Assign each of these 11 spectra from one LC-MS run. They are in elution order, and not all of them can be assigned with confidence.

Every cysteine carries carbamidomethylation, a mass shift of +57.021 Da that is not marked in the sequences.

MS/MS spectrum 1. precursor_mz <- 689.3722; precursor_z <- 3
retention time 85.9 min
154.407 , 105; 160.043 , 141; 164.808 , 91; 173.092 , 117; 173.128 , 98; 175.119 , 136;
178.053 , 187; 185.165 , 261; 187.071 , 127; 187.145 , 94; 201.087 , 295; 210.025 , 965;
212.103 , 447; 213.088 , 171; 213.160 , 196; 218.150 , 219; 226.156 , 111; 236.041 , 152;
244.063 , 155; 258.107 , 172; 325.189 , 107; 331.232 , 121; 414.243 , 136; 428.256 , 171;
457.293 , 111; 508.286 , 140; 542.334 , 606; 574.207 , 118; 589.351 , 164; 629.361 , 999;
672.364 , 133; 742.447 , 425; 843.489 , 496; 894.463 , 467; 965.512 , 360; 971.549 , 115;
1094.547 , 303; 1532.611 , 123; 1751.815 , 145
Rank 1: IVAHSVTGEAEQTLSPNLAK selected as M+1 - 99%
Fragment assignments:
154.407 , 105 none; 160.043 , 141 none; 164.808 , 91 none; 173.092 , 117 internal EA-CO; 173.128 , 98 none; 175.119 , 136 none;
178.053 , 187 none; 185.165 , 261 a2; 187.071 , 127 internal GE; 187.145 , 94 none; 201.087 , 295 internal EA; 210.025 , 965 none;
212.103 , 447 internal PN; 213.088 , 171 none; 213.160 , 196 b2; 218.150 , 219 y2; 226.156 , 111 none; 236.041 , 152 none;
244.063 , 155 none; 258.107 , 172 internal EQ; 325.189 , 107 internal PNL; 331.232 , 121 y3; 414.243 , 136 none; 428.256 , 171 y4-NH3;
457.293 , 111 none; 508.286 , 140 b5; 542.334 , 606 y5; 574.207 , 118 none; 589.351 , 164 b6-H2O; 629.361 , 999 y6;
672.364 , 133 none; 742.447 , 425 y7; 843.489 , 496 y8; 894.463 , 467 b9; 965.512 , 360 b10; 971.549 , 115 y9;
1094.547 , 303 b11; 1532.611 , 123 none; 1751.815 , 145 none

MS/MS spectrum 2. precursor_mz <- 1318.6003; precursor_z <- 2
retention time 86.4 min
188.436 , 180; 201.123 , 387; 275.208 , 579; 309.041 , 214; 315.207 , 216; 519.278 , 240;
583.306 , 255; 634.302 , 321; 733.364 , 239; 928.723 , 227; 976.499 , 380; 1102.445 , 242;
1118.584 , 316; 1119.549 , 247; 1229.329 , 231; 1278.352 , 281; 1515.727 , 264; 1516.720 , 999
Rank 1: SILESACNDEPGQDAAGSVVDEDKK selected as M+2 - 90%
Fragment assignments:
188.436 , 180 none; 201.123 , 387 b2; 275.208 , 579 y2; 309.041 , 214 none; 315.207 , 216 none; 519.278 , 240 y4;
583.306 , 255 b6-H2O; 634.302 , 321 y5; 733.364 , 239 y6; 928.723 , 227 none; 976.499 , 380 y9; 1102.445 , 242 b10-NH3;
1118.584 , 316 y11; 1119.549 , 247 none; 1229.329 , 231 none; 1278.352 , 281 none; 1515.727 , 264 y15; 1516.720 , 999 y15 isotope

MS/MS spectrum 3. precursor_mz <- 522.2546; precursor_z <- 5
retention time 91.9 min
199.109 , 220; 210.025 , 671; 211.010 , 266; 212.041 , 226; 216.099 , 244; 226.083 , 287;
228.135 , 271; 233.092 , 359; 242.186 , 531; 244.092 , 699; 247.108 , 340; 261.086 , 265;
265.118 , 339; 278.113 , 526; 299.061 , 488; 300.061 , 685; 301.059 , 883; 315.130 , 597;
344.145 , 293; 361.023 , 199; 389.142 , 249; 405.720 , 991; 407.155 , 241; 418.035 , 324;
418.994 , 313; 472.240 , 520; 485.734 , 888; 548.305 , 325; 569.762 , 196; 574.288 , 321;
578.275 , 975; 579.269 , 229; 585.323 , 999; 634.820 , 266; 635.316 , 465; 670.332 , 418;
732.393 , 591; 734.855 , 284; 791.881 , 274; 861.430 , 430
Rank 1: LKDDLFEYNEALNACGSTPHRR selected as M+1 - 99%
Fragment assignments:
199.109 , 220 internal TP; 210.025 , 671 none; 211.010 , 266 none; 212.041 , 226 none; 216.099 , 244 internal NE-CO; 226.083 , 287 internal NE-H2O;
228.135 , 271 internal LN; 233.092 , 359 none; 242.186 , 531 b2; 244.092 , 699 internal NE; 247.108 , 340 none; 261.086 , 265 none;
265.118 , 339 none; 278.113 , 526 internal YN; 299.061 , 488 none; 300.061 , 685 none; 301.059 , 883 none; 315.130 , 597 internal NEA;
344.145 , 293 internal DDL; 361.023 , 199 none; 389.142 , 249 none; 405.720 , 991 y7++; 407.155 , 241 internal EYN; 418.035 , 324 none;
418.994 , 313 none; 472.240 , 520 b4; 485.734 , 888 y8++; 548.305 , 325 y4-NH3; 569.762 , 196 y10-NH3++; 574.288 , 321 none;
578.275 , 975 y10++; 579.269 , 229 none; 585.323 , 999 b5; 634.820 , 266 y11++; 635.316 , 465 none; 670.332 , 418 y12++;
732.393 , 591 b6; 734.855 , 284 y13++; 791.881 , 274 y14++; 861.430 , 430 b7

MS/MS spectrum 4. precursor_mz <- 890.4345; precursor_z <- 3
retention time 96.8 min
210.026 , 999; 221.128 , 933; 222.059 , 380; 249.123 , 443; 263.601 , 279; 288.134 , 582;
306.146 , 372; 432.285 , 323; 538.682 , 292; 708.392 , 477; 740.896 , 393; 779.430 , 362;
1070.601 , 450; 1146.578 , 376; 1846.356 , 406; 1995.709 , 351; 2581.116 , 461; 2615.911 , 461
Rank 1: FTGASSAEDDARSGYILFAGPNHKR selected as M+2 - 60%
Fragment assignments:
210.026 , 999 none; 221.128 , 933 a2; 222.059 , 380 none; 249.123 , 443 b2; 263.601 , 279 none; 288.134 , 582 b3-H2O;
306.146 , 372 b3; 432.285 , 323 none; 538.682 , 292 none; 708.392 , 477 y6; 740.896 , 393 none; 779.430 , 362 y7;
1070.601 , 450 none; 1146.578 , 376 none; 1846.356 , 406 none; 1995.709 , 351 none; 2581.116 , 461 none; 2615.911 , 461 none

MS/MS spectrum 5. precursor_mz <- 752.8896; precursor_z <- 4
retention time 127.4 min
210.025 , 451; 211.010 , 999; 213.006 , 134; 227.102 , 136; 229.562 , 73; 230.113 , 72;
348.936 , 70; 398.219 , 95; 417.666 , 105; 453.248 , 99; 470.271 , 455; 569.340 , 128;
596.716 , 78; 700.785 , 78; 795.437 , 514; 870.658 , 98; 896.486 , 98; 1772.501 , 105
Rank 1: GVKGFPFREAFLTQMNASETPEVPPTR selected as M+2 - 60%
Fragment assignments:
210.025 , 451 none; 211.010 , 999 none; 213.006 , 134 none; 227.102 , 136 none; 229.562 , 73 none; 230.113 , 72 none;
348.936 , 70 none; 398.219 , 95 y7++; 417.666 , 105 none; 453.248 , 99 y4-NH3; 470.271 , 455 y4; 569.340 , 128 y5;
596.716 , 78 none; 700.785 , 78 none; 795.437 , 514 y7; 870.658 , 98 none; 896.486 , 98 y8; 1772.501 , 105 none

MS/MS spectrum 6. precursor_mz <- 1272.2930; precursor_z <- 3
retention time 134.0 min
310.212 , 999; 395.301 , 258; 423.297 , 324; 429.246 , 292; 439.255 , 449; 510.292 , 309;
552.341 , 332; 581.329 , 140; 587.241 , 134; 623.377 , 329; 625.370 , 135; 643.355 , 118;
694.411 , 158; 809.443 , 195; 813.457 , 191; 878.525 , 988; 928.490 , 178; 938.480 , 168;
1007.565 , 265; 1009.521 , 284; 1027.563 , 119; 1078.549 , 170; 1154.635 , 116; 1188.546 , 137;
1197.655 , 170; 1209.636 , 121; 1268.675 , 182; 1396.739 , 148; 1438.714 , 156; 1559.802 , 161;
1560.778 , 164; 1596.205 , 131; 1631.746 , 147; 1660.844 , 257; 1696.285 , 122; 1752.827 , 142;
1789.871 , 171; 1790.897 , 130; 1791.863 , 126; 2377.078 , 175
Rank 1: LPVLEAADEASLLDGEGDEVETYQNFEPRPVGPQK selected as M+2 - 95%
Fragment assignments:
310.212 , 999 b3; 395.301 , 258 a4; 423.297 , 324 b4; 429.246 , 292 y4; 439.255 , 449 internal PVLE; 510.292 , 309 internal PVLEA;
552.341 , 332 b5; 581.329 , 140 internal PVLEAA; 587.241 , 134 none; 623.377 , 329 b6; 625.370 , 135 y6; 643.355 , 118 none;
694.411 , 158 b7; 809.443 , 195 b8; 813.457 , 191 none; 878.525 , 988 y8; 928.490 , 178 none; 938.480 , 168 b9;
1007.565 , 265 y9; 1009.521 , 284 b10; 1027.563 , 119 none; 1078.549 , 170 b11-H2O; 1154.635 , 116 y10; 1188.546 , 137 none;
1197.655 , 170 none; 1209.636 , 121 b12; 1268.675 , 182 y11; 1396.739 , 148 y12; 1438.714 , 156 none; 1559.802 , 161 y13;
1560.778 , 164 none; 1596.205 , 131 none; 1631.746 , 147 none; 1660.844 , 257 y14; 1696.285 , 122 none; 1752.827 , 142 none;
1789.871 , 171 none; 1790.897 , 130 none; 1791.863 , 126 none; 2377.078 , 175 none

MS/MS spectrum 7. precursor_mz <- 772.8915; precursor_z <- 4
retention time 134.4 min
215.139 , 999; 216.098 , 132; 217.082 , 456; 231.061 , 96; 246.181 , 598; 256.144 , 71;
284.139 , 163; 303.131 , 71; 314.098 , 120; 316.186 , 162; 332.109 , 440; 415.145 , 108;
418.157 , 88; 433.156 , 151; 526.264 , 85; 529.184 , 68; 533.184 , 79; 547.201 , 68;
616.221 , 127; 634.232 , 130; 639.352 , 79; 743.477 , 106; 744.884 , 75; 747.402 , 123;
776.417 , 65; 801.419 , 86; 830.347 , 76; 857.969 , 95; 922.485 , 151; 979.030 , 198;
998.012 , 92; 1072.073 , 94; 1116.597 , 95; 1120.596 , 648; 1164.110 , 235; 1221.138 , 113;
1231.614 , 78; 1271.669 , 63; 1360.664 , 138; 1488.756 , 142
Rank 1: TLTDDTNSPWLELLKEDEEDRVLEVK selected as M+1 - 99%
Fragment assignments:
215.139 , 999 b2; 216.098 , 132 internal TN; 217.082 , 456 internal TD; 231.061 , 96 internal DD; 246.181 , 598 y2; 256.144 , 71 internal PW-CO;
284.139 , 163 internal PW; 303.131 , 71 internal TNS; 314.098 , 120 internal TDD-H2O; 316.186 , 162 b3; 332.109 , 440 internal TDD; 415.145 , 108 none;
418.157 , 88 internal DTNS; 433.156 , 151 internal TDDT; 526.264 , 85 internal PWLE; 529.184 , 68 none; 533.184 , 79 none; 547.201 , 68 none;
616.221 , 127 none; 634.232 , 130 none; 639.352 , 79 internal PWLEL; 743.477 , 106 y6; 744.884 , 75 y12++; 747.402 , 123 y18+++;
776.417 , 65 y19+++; 801.419 , 86 y13++; 830.347 , 76 b8-H2O; 857.969 , 95 y14++; 922.485 , 151 y15++; 979.030 , 198 y16++;
998.012 , 92 none; 1072.073 , 94 y17++; 1116.597 , 95 y9; 1120.596 , 648 y18++; 1164.110 , 235 y19++; 1221.138 , 113 y20++;
1231.614 , 78 y10; 1271.669 , 63 y21++; 1360.664 , 138 y11; 1488.756 , 142 y12

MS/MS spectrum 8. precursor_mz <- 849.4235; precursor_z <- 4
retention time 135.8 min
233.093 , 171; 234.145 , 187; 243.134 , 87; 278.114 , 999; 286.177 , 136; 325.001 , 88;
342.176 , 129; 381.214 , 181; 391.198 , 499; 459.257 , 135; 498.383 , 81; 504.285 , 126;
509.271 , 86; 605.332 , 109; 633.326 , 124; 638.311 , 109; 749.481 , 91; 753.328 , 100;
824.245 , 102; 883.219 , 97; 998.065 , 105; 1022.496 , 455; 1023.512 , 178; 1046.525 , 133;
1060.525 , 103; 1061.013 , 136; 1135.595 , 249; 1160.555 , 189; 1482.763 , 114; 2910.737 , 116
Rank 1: YNLLEADLNNLSGTPEEEVRPVMAVEQFSK selected as M+2 - 90%
Fragment assignments:
233.093 , 171 none; 234.145 , 187 y2; 243.134 , 87 internal LE; 278.114 , 999 b2; 286.177 , 136 none; 325.001 , 88 none;
342.176 , 129 internal LNN; 381.214 , 181 y3; 391.198 , 499 b3; 459.257 , 135 none; 498.383 , 81 none; 504.285 , 126 b4;
509.271 , 86 y4; 605.332 , 109 a5; 633.326 , 124 b5; 638.311 , 109 y5; 749.481 , 91 none; 753.328 , 100 none;
824.245 , 102 none; 883.219 , 97 none; 998.065 , 105 none; 1022.496 , 455 none; 1023.512 , 178 none; 1046.525 , 133 b9;
1060.525 , 103 y19++; 1061.013 , 136 none; 1135.595 , 249 y10; 1160.555 , 189 b10; 1482.763 , 114 none; 2910.737 , 116 none

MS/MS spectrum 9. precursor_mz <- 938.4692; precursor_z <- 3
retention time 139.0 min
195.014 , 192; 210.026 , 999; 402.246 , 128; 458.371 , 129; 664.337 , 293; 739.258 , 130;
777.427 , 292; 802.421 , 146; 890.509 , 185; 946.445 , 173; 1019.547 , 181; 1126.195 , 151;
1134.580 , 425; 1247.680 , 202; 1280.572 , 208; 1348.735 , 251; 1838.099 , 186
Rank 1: GDANRVFADAFDGKTLDEILFDVQR selected as M+1 - 90%
Fragment assignments:
195.014 , 192 none; 210.026 , 999 none; 402.246 , 128 y3; 458.371 , 129 none; 664.337 , 293 y5; 739.258 , 130 none;
777.427 , 292 y6; 802.421 , 146 none; 890.509 , 185 y7; 946.445 , 173 b9; 1019.547 , 181 y8; 1126.195 , 151 none;
1134.580 , 425 y9; 1247.680 , 202 y10; 1280.572 , 208 none; 1348.735 , 251 y11; 1838.099 , 186 none

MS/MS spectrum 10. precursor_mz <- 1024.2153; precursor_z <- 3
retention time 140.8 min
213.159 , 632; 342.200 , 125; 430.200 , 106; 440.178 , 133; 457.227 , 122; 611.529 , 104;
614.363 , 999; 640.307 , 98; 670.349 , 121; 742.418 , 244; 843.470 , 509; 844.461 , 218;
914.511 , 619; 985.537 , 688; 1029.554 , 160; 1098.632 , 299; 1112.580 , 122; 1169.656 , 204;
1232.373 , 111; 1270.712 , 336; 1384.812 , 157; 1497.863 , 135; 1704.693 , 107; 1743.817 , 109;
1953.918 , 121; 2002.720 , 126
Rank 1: LVEDGGVTPELYHYLITALAATQPSAALR selected as M+1 - 90%
Fragment assignments:
213.159 , 632 b2; 342.200 , 125 b3; 430.200 , 106 none; 440.178 , 133 none; 457.227 , 122 b4; 611.529 , 104 none;
614.363 , 999 y6; 640.307 , 98 internal PELYH; 670.349 , 121 b7; 742.418 , 244 y7; 843.470 , 509 y8; 844.461 , 218 none;
914.511 , 619 y9; 985.537 , 688 y10; 1029.554 , 160 none; 1098.632 , 299 y11; 1112.580 , 122 none; 1169.656 , 204 y12;
1232.373 , 111 none; 1270.712 , 336 y13; 1384.812 , 157 none; 1497.863 , 135 none; 1704.693 , 107 none; 1743.817 , 109 none;
1953.918 , 121 none; 2002.720 , 126 none

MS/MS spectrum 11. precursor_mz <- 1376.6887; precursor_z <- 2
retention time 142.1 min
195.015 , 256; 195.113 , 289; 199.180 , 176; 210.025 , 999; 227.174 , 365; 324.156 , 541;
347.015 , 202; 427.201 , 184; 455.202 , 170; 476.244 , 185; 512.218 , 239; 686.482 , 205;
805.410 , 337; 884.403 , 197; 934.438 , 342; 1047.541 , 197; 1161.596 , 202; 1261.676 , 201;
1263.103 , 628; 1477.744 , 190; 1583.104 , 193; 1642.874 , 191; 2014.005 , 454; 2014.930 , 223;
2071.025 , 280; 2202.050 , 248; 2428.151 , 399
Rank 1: LLPPEMGPFQ(+0.98)YESTLIESIETAER selected as M+1 - 80% or LLPPEMGPFQYESTLIESIETAER selected as M+2 - 10%
Deamidation and a 13C precursor both add about 1 Da.
Fragment assignments (first sequence):
195.015 , 256 none; 195.113 , 289 internal PP; 199.180 , 176 a2; 210.025 , 999 none; 227.174 , 365 b2; 324.156 , 541 internal PPE;
347.015 , 202 none; 427.201 , 184 none; 455.202 , 170 internal PPEM; 476.244 , 185 y4; 512.218 , 239 internal PPEMG; 686.482 , 205 none;
805.410 , 337 y7; 884.403 , 197 none; 934.438 , 342 y8; 1047.541 , 197 y9; 1161.596 , 202 none; 1261.676 , 201 y11;
1263.103 , 628 y22++; 1477.744 , 190 y13; 1583.104 , 193 none; 1642.874 , 191 none; 2014.005 , 454 y17; 2014.930 , 223 none;
2071.025 , 280 y18; 2202.050 , 248 y19; 2428.151 , 399 y21

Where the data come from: The study covers Leishmania tarentolae and Trypanosoma cruzi cruzi. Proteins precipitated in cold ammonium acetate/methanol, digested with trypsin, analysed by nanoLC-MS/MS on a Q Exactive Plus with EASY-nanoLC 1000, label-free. The proteins underwent trypsin digestion. How were the ions fragmented? By HCD.